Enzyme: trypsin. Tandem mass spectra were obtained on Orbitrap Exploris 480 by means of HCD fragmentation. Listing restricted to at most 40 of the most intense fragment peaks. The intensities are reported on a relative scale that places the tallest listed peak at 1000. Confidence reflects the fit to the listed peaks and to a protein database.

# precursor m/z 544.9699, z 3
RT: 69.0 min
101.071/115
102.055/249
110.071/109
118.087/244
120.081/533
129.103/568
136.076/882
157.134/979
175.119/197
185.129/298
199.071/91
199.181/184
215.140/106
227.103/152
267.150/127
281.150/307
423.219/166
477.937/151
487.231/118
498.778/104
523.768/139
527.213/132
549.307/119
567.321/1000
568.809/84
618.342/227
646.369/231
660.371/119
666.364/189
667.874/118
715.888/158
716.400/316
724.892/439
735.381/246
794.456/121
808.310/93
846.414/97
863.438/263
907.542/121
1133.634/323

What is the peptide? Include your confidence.
AIESVPELKSYLGAR
Confidence in the match: high, 99%

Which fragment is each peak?
y10^2 = 567.321; a2 = 157.134; immonium Y = 136.076; y13^2 = 724.892; y10 = 1133.634; b2 = 185.129; immonium E = 102.055; y1 = 175.119; y6 = 666.364; y13-H2O^2 = 715.888; internal PE = 227.103; y7 = 794.456; y8 = 907.542; y12^2 = 660.371

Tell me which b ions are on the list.
b2.

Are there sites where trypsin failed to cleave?
1, namely after K9.